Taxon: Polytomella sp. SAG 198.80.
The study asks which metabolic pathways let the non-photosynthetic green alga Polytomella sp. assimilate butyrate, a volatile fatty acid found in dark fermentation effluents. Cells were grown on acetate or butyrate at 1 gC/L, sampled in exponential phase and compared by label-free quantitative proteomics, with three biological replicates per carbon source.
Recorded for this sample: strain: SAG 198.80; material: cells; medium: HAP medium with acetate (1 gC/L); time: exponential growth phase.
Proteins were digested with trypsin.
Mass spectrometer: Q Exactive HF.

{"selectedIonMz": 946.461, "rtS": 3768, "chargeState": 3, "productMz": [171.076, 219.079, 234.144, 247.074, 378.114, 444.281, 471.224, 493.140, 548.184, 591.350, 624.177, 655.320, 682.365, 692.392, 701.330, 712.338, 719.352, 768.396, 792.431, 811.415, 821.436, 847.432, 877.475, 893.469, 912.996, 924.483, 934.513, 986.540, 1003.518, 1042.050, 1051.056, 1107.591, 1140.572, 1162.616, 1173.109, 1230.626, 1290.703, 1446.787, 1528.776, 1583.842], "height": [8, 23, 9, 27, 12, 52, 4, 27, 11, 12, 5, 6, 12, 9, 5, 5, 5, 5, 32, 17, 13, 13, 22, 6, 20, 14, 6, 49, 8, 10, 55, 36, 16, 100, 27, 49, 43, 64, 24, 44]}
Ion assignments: 234.14 is y2; 444.28 is y4; 591.35 is y5; 692.39 is y6; 821.44 is y7; 934.51 is y8; 1162.62 is y10; 1290.70 is y11; 1446.79 is y13; 1583.84 is y14; 792.43 is y14^2+; 877.48 is y16^2+; 913.00 is y17^2+; 986.54 is y18^2+; 1051.06 is y19^2+; 1107.59 is y20^2+; 1173.11 is y21^2+; 1230.63 is y22^2+; 247.07 is b2; 378.11 is b3; 493.14 is b4; 624.18 is b5; 1042.05 is y19-H2O^2+; 219.08 is a2; 471.22 is PMIE internal
Candidate sequences:
1. DMMDMLEFAGLHGVKPMIETFPLSK	secure, 99%
Modified residues: none; Chemical formula: C127H201N29O36S4; Theoretical neutral mass: 2836.3672 Da; Protein match: Enoyl reductase (ER) domain-containing protein (PPAR00522_LOCUS15430, A0A7S0VAU5); Measured neutral mass: 2836.361 Da; Order taken from the database: D1-M2, G10-L11, G13-V14, P16-M17, P22-L23, S24-K25